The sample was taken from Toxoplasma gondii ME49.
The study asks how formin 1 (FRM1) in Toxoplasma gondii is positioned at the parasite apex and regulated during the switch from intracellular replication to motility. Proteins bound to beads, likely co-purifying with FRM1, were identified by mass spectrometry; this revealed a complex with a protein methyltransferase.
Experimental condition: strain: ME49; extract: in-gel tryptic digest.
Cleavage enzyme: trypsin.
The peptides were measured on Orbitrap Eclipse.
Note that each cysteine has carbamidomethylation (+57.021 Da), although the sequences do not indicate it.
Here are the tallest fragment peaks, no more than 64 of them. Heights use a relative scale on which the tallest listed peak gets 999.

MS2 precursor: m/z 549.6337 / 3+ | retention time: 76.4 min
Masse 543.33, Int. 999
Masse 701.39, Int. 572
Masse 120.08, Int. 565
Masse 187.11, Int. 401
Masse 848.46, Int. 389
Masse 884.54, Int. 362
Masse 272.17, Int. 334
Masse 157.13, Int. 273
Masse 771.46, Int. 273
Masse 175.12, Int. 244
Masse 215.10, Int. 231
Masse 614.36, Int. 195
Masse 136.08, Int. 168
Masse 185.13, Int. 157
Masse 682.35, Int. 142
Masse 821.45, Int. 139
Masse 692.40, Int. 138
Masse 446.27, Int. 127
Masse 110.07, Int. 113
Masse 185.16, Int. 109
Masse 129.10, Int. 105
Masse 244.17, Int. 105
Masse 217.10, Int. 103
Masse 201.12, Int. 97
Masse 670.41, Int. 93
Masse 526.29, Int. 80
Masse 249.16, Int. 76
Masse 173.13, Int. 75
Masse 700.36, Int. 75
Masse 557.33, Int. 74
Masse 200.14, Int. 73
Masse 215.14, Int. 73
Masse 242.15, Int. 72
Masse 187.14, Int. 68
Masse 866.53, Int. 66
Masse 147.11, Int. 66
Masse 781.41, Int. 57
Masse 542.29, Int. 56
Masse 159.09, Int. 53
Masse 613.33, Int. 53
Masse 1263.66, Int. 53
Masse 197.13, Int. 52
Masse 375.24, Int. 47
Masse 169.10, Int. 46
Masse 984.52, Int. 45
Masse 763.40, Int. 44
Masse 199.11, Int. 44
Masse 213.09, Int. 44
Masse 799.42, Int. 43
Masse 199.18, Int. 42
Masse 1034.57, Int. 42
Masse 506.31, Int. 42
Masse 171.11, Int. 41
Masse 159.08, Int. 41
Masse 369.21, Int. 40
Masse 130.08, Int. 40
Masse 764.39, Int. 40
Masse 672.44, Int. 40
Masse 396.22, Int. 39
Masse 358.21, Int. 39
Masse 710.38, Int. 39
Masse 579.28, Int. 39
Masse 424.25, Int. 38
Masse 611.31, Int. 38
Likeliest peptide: AIAQSAASVFSAPASLR
Probability correct: 99%
Lower-ranked matches: nothing close
Modifications: none
Formula: C72H119N21O23
Mass error: +0.3 ppm
Share of listed intensity explained: 62%
Bonds covered: 12 of 16
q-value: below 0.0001
Organism: Toxoplasma gondii
Precursor neutral mass: 1645.879 Da
Residues whose order the peaks leave open: A1-I2, A3-Q4, S5-A6, S15-L16
Fragment assignments: 175.12 y1, 375.24 y3, 446.27 y4, 543.33 y5, 272.17 y5^2, 614.36 y6, 701.39 y7, 848.46 y8, 1034.57 y10, 1263.66 y13, 185.13 b2, 542.29 b6, 613.33 b7, 700.36 b8, 799.42 b9, 358.21 y3-NH3, 526.29 y5-NH3, 682.35 b8-H2O, 781.41 b9-H2O, 157.13 a2, 159.08 SA internal, 169.10 AP internal, 173.13 SL-CO internal, 187.11 SV internal, 201.12 SL internal, 369.21 PASL internal, 120.08 Imm-F